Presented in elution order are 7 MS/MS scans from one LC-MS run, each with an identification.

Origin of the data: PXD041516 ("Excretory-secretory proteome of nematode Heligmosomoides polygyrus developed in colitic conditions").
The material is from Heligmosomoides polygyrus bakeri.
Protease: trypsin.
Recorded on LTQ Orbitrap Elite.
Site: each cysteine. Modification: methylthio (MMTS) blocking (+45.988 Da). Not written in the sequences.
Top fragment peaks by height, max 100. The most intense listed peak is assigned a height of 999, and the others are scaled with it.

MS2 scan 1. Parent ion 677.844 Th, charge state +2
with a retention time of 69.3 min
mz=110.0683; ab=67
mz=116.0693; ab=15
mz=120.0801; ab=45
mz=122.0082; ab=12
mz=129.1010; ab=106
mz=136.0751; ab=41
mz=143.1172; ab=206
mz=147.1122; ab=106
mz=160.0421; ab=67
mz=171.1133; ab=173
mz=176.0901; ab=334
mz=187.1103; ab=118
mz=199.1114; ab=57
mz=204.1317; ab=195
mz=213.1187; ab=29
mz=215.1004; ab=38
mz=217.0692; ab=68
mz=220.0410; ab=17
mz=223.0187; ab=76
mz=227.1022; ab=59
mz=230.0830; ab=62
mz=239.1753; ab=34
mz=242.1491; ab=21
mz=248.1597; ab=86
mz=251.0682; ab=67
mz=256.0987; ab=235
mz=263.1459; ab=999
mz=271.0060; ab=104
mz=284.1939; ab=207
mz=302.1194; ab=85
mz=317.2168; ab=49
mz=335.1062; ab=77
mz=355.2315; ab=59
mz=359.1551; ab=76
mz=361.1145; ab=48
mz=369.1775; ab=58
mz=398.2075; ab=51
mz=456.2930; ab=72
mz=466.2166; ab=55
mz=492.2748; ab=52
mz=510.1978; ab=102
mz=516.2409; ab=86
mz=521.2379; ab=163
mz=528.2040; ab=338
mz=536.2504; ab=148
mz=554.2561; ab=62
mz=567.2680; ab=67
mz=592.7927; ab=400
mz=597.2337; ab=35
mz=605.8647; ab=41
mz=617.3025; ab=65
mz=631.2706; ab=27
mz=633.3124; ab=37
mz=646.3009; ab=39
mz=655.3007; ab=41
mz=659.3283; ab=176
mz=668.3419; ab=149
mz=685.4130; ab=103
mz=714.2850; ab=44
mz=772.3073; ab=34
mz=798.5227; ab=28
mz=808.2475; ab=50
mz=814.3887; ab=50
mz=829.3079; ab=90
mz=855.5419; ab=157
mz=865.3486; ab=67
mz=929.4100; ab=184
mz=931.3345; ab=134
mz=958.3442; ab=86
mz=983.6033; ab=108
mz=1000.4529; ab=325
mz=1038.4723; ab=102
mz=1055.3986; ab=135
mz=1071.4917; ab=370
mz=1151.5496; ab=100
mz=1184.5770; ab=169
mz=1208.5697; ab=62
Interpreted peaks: 147.1122 y1 +K | 204.1317 y2 +G | 317.2168 y3 +I | 814.3887 y8 | 929.4100 y9 +D | 1000.4529 y10 +A | 1071.4917 y11 +A | 536.2504 y11++ | 1184.5770 y12 +L | 592.7927 y12++ | 171.1133 b2 +GI | 284.1939 b3 +L | 355.2315 b4 +A | 1038.4723 b11 | 1151.5496 b12 +I | 1208.5697 b13 +G | 129.1010 y1-H2O | 187.1103 y2-NH3 | 143.1172 a2
Candidates, best first:
- GILAADESTGTIGK, carrying a sodium ion in place of a proton (+21.982 Da) at an undetermined site	0.90
Source protein: Fructose-bisphosphate aldolase (HPBE_LOCUS19354, A0A3P8F538)

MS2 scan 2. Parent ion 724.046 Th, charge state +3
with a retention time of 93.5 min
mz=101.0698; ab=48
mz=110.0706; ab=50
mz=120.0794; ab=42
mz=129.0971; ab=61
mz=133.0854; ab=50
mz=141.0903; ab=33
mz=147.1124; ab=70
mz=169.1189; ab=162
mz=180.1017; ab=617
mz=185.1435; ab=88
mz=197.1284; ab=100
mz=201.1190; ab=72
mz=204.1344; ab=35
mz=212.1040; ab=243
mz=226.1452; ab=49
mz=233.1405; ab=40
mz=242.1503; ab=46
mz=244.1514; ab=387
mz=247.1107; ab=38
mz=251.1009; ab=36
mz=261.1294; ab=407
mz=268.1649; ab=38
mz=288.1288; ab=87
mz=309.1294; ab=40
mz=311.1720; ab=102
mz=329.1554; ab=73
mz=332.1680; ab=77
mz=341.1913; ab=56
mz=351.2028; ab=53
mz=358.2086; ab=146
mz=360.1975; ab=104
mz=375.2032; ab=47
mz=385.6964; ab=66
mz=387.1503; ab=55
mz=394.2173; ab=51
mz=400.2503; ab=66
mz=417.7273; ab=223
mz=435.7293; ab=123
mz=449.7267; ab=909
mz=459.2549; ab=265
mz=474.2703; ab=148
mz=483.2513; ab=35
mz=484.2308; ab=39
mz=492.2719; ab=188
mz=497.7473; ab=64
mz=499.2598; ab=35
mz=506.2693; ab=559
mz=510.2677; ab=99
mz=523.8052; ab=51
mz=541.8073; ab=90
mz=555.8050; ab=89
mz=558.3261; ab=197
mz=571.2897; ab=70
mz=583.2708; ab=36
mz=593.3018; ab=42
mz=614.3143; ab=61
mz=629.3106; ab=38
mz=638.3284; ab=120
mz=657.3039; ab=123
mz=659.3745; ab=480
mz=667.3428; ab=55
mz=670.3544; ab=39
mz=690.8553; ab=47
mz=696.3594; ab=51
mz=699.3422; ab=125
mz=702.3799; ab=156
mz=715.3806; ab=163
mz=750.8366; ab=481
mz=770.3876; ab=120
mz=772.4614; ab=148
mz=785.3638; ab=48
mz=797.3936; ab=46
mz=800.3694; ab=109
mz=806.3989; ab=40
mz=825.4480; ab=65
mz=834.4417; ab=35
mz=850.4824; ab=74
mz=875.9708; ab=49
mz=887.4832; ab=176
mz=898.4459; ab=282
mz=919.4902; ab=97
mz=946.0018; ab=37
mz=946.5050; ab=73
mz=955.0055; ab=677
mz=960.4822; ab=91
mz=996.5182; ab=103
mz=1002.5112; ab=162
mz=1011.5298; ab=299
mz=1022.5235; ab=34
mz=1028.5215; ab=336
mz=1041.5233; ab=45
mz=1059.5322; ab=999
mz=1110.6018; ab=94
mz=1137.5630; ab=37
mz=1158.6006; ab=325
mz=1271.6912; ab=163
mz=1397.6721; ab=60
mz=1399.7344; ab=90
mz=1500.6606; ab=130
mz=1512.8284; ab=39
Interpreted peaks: 147.1124 y1 +K | 358.2086 y3 +NP | 459.2549 y4 +T | 558.3261 y5 +V | 659.3745 y6 +T | 772.4614 y7 +L | 887.4832 y8 +D | 1002.5112 y9 +D | 1059.5322 y10 +G | 1158.6006 y11 +V | 1271.6912 y12 +L | 1399.7344 y13 +Q | 1512.8284 y14 +I | 825.4480 y15++ +H | 875.9708 y16++ +T | 919.4902 y17++ +S | 955.0055 y18++ +A | 1028.5215 y19++ +M(ox) | 261.1294 b2 +LM(ox) | 332.1680 b3 +A | 657.3039 b6 +STH | 329.1554 b6++ | 770.3876 b7 +I | 385.6964 b7++ | 898.4459 b8 +Q | 449.7267 b8++ | 1011.5298 b9 +L | 506.2693 b9++ | 1110.6018 b10 +V | 555.8050 b10++ | 1397.6721 b13 +GDD | 699.3422 b13++ | 806.3989 b15++ +LT | 435.7293 y8-NH3++ | 1041.5233 y10-H2O | 571.2897 y11-NH3++ | 946.0018 y18-H2O++ | 996.5182 y19-CH4SO++ | 197.1284 b2-CH4SO | 268.1649 b3-CH4SO | 593.3018 b6-CH4SO | 797.3936 b15-H2O++ | 629.3106 a6 | 702.3799 precursor-CH4SO+++ | 212.1040 internal NP | 242.1503 internal IQ | 387.1503 internal VGDD | 101.0698 imm(Q) | 110.0706 imm(H) | 946.5050 y18-H2O++ isotope
Candidates, best first:
- LM(ox)ASTHIQLVGDDLTVTNPK picked at isotope +1	0.99
Chemical formula: C93H157N25O32S
Explained intensity: 65%
Source protein: Enolase (HPBE_LOCUS19274, A0A183GB30)

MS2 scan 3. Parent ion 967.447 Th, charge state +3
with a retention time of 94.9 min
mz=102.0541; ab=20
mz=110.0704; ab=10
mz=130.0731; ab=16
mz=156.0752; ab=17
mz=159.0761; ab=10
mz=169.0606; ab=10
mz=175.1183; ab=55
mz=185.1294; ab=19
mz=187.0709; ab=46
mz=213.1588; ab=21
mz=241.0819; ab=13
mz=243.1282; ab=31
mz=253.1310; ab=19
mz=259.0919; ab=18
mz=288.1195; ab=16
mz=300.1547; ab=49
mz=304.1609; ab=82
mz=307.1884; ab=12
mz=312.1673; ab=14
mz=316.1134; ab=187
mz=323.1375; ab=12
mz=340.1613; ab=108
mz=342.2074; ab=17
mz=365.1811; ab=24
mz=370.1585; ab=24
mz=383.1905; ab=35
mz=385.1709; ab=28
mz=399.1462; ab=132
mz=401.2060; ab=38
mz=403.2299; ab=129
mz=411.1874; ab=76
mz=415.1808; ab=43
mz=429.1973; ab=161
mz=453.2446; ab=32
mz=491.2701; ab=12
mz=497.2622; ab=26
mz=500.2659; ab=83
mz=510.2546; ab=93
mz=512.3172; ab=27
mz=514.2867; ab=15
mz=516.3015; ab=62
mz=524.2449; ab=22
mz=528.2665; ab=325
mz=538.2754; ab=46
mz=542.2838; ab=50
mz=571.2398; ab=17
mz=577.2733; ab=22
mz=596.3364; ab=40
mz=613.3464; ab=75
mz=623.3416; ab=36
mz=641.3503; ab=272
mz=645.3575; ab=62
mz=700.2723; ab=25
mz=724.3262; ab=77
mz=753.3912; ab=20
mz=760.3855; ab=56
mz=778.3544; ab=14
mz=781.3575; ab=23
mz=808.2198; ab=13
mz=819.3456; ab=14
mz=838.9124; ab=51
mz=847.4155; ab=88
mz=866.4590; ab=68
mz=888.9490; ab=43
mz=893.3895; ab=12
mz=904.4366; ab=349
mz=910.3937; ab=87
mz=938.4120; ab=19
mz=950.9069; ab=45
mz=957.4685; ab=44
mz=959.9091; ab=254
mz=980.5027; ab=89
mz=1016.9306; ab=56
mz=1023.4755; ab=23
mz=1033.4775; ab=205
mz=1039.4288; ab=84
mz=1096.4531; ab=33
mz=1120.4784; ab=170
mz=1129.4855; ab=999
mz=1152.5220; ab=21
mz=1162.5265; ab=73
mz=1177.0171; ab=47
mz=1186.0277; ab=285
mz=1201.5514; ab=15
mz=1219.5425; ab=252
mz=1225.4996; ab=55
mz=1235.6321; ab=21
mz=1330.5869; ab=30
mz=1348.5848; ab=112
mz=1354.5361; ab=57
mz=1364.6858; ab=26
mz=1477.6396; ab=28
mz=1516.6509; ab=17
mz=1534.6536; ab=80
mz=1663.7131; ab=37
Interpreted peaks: 175.1183 y1 +R | 304.1609 y2 +E | 403.2299 y3 +V | 645.3575 y5 +EI | 760.3855 y6 +D | 847.4155 y7 +S | 904.4366 y8 +G | 1033.4775 y9 +E | 1162.5265 y10 +E | 1219.5425 y11 +G | 1348.5848 y12 +E | 1477.6396 y13 +E | 1534.6536 y14 +G | 959.9091 y18++ | 1016.9306 y19++ +N | 1129.4855 y22++ +PGA | 1186.0277 y23++ +L | 187.0709 b2 +EG | 316.1134 b3 +E | 429.1973 b4 +I | 528.2665 b5 +V | 641.3503 b6 +L | 866.4590 b9 +PGA | 980.5027 b10 +N | 1235.6321 b13 +PSA | 1516.6509 y14-H2O | 950.9069 y18-H2O++ | 1120.4784 y22-H2O++ | 1177.0171 y23-H2O++ | 169.0606 b2-H2O | 411.1874 b4-H2O | 510.2546 b5-H2O | 623.3416 b6-H2O | 102.0541 a1 | 159.0761 a2 | 288.1195 a3 | 401.2060 a4 | 213.1588 internal IV | 241.0819 internal EE-H2O | 259.0919 internal EE | 300.1547 internal GEI | 340.1613 internal PGAN | 385.1709 internal PSAE | 524.2449 internal PGANPS
Candidates, best first:
- EGEIVLPGANPSAEGEEGEEGSDEIVER picked at isotope +2	0.99
Chemical formula: C119H188N32O52
Explained intensity: 75%
Source protein: Large ribosomal subunit protein uL10 (HPBE_LOCUS182, A0A183F257)

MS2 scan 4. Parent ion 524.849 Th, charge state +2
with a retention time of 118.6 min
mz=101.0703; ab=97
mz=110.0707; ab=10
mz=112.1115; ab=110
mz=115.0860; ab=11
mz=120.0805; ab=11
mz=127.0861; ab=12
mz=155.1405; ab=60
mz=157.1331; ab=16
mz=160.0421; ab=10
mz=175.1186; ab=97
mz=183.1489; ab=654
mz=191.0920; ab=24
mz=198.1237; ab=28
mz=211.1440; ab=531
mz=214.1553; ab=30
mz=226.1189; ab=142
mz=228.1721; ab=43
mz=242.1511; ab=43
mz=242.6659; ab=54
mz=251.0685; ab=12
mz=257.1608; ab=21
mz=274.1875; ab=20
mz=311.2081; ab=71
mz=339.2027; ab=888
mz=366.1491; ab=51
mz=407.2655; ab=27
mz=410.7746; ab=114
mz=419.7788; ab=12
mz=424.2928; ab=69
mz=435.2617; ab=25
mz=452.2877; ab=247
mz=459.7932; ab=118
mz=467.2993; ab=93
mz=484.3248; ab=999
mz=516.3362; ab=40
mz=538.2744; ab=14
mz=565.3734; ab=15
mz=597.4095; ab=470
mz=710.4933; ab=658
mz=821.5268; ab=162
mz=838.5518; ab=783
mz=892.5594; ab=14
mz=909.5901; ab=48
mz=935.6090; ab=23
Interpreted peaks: 175.1186 y1 +R | 274.1875 y2 +V | 484.3248 y4 +PI | 242.6659 y4++ | 597.4095 y5 +I | 710.4933 y6 +L | 838.5518 y7 +Q | 419.7788 y7++ | 909.5901 y8 +A | 211.1440 b2 +(+26)-LA | 339.2027 b3 +Q | 452.2877 b4 +L | 565.3734 b5 +I | 257.1608 y2-NH3 | 467.2993 y4-NH3 | 821.5268 y7-NH3 | 892.5594 y8-NH3 | 435.2617 b4-NH3 | 112.1115 a1 | 183.1489 a2 | 311.2081 a3 | 424.2928 a4 | 516.3362 precursor-NH3++ | 214.1553 internal QL-CO | 242.1511 internal QL | 101.0703 imm(Q)
Candidates, best first:
- (+26)-LAQLIPIVR	0.85
Explained intensity: 90%
Source protein: PHA domain (php-1, G3C8V5)

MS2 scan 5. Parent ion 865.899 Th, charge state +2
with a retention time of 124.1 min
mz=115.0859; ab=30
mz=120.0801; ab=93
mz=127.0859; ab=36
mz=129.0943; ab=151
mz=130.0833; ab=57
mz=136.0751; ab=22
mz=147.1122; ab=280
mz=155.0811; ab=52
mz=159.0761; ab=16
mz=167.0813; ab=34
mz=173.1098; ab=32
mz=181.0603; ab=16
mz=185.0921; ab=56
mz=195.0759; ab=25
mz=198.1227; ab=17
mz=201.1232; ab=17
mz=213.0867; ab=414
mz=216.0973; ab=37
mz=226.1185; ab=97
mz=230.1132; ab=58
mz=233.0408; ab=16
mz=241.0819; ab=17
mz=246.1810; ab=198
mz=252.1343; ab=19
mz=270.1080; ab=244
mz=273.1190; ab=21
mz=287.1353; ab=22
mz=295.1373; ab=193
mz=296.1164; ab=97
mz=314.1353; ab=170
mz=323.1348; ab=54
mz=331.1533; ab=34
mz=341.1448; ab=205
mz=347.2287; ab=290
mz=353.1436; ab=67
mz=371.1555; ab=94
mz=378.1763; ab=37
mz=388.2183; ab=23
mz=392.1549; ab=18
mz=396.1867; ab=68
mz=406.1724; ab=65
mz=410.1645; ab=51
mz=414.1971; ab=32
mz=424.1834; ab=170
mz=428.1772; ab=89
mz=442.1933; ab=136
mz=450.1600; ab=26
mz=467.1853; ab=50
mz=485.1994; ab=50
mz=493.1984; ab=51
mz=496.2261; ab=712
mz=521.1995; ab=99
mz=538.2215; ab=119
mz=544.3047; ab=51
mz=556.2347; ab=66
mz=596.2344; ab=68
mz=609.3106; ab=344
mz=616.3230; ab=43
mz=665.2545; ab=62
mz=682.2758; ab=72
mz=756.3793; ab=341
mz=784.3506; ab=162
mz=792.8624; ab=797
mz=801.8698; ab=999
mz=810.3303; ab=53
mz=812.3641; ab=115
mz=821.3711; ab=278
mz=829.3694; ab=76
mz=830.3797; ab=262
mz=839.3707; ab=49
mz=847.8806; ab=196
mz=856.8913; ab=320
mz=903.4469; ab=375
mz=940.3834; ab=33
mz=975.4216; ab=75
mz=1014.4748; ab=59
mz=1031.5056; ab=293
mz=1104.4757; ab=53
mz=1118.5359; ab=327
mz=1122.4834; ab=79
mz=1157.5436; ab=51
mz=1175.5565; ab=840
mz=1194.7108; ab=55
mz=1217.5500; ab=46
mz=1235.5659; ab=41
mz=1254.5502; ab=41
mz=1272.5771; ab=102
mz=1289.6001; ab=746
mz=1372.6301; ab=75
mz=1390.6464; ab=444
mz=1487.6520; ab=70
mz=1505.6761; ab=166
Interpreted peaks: 147.1122 y1 +K | 246.1810 y2 +V | 347.2287 y3 +T | 496.2261 y4 +C | 609.3106 y5 +I | 756.3793 y6 +F | 903.4469 y7 +F | 1031.5056 y8 +Q | 1118.5359 y9 +S | 1175.5565 y10 +G | 1289.6001 y11 +N | 1390.6464 y12 +T | 1505.6761 y13 +D | 801.8698 y14++ +P | 830.3797 y15++ +G | 226.1185 b3 +AGP | 341.1448 b4 +D | 442.1933 b5 +T | 556.2347 b6 +N | 975.4216 b10 | 1122.4834 b11 +F | 1235.5659 b12 +I | 1014.4748 y8-NH3 | 1157.5436 y10-H2O | 1272.5771 y11-NH3 | 1372.6301 y12-H2O | 1487.6520 y13-H2O | 792.8624 y14-H2O++ | 821.3711 y15-H2O++ | 323.1348 b4-H2O | 424.1834 b5-H2O | 538.2215 b6-H2O | 596.2344 b7-NH3 | 682.2758 b8-H2O | 810.3303 b9-H2O | 1104.4757 b11-H2O | 1217.5500 b12-H2O | 198.1227 a3 | 414.1971 a5 | 856.8913 precursor-H2O++ | 127.0859 internal GP-CO | 155.0811 internal GP | 185.0921 internal PD-CO | 201.1232 internal TV | 213.0867 internal PD | 216.0973 internal TN | 270.1080 internal GPD | 273.1190 internal TNG | 314.1353 internal PDT | 371.1555 internal GPDT | 428.1772 internal PDTN | 485.1994 internal PDTNG | 120.0801 imm(F)
Candidates, best first:
- AGPDTNGSQFFICTVK	0.99
Chemical formula: C75H115N19O24S2
Explained intensity: 83%
Source protein: Peptidyl-prolyl cis-trans isomerase (HPBE_LOCUS18682, A0A183G9Q2)
Cleavage: one end was not made by the enzyme

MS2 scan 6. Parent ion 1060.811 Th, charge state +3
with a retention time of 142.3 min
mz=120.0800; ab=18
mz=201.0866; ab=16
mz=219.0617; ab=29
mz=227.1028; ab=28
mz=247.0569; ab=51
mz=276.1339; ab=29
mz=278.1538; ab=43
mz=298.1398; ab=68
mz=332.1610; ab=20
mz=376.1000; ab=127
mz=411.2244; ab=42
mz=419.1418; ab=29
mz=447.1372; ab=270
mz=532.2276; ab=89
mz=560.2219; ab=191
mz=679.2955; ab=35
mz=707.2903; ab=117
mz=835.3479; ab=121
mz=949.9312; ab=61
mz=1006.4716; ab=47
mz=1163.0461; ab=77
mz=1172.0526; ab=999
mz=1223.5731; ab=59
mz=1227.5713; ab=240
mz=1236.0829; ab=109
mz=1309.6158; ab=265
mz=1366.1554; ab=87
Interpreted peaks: 278.1538 y2 +MK | 1223.5731 y10 | 949.9312 y17++ | 1006.4716 y18++ +L | 1172.0526 y21++ +PSF | 1236.0829 y22++ +Q | 1309.6158 y23++ +F | 1366.1554 y24++ +L | 247.0569 b2 +CP | 376.1000 b3 +E | 447.1372 b4 +A | 560.2219 b5 +L | 707.2903 b6 +F | 835.3479 b7 +Q | 1163.0461 y21-H2O++ | 1227.5713 y22-NH3++ | 219.0617 a2 | 419.1418 a4 | 532.2276 a5 | 679.2955 a6 | 201.0866 internal EA | 227.1028 internal PE | 276.1339 internal FQ | 298.1398 internal PEA | 332.1610 internal PSF | 411.2244 internal PEAL | 120.0800 imm(F)
Candidates, best first:
- CPEALFQPSFLGMESTGIHETTYNSIMK picked at isotope +3	0.90
Chemical formula: C139H213N33O44S4
Explained intensity: 100%
Source protein: Actin (HPBE_LOCUS5231, A0A183FFE7)

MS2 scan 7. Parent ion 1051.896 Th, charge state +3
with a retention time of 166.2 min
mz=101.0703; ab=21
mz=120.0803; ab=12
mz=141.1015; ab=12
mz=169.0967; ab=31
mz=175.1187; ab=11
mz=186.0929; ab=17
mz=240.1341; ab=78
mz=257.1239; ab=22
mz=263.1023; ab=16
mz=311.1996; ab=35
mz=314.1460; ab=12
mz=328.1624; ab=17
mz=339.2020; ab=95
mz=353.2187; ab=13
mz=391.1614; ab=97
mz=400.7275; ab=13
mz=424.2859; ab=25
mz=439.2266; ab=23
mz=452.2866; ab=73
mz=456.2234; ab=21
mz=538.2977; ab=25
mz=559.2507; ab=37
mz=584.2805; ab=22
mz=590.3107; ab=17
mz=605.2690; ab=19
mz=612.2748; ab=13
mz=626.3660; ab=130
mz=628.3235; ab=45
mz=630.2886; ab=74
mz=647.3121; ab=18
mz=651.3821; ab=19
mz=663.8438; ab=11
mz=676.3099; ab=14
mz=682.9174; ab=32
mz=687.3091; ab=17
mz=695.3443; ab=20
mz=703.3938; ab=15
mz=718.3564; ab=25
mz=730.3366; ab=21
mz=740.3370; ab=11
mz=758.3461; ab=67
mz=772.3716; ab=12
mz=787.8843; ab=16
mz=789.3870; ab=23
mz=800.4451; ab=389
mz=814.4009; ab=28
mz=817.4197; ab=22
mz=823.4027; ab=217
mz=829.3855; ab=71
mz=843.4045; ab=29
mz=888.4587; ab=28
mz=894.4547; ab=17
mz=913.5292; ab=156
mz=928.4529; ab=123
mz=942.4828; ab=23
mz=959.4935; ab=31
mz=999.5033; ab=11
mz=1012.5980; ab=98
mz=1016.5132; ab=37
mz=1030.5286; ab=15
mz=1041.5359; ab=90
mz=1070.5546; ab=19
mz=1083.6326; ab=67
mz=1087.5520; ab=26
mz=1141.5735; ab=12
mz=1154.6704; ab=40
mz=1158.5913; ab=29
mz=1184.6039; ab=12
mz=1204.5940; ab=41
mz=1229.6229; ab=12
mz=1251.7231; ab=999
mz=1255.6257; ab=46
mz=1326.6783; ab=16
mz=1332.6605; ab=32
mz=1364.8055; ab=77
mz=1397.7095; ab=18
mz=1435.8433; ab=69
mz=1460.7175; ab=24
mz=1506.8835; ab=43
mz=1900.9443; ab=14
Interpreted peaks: 175.1187 y1 +R | 590.3107 y5 | 703.3938 y6 +L | 800.4451 y7 +P | 400.7275 y7++ | 913.5292 y8 +L | 1012.5980 y9 +V | 1083.6326 y10 +A | 1154.6704 y11 +A | 1251.7231 y12 +P | 626.3660 y12++ | 1364.8055 y13 +L | 1435.8433 y14 +A | 1506.8835 y15 +A | 263.1023 b2 +FD | 391.1614 b3 +Q | 559.2507 b5 +PA | 630.2886 b6 +A | 687.3091 b7 +G | 758.3461 b8 +A | 829.3855 b9 +A | 928.4529 b10 +V | 1041.5359 b11 +L | 1204.5940 b12 +Y | 1332.6605 b13 +Q | 1460.7175 b15 +GA | 1900.9443 b20 | 612.2748 b6-H2O | 740.3370 b8-H2O | 141.1015 internal PA-CO | 169.0967 internal PA | 240.1341 internal PAA | 257.1239 internal QGA | 314.1460 internal GANA | 328.1624 internal ANAA | 339.2020 internal PAAV | 353.2187 internal AALP | 439.2266 internal PAAGAA | 452.2866 internal PAAVL | 101.0703 imm(Q) | 120.0803 imm(F)
Candidates, best first:
- FDQPAAGAAVLYQGANAAALPAAVLPLGNMIR picked at isotope +2	0.99
Chemical formula: C142H227N39O40S
Explained intensity: 75%
Source protein: Venom allergen/ancylostoma secreted protein-like 1 isoform 3 (G4XWW5)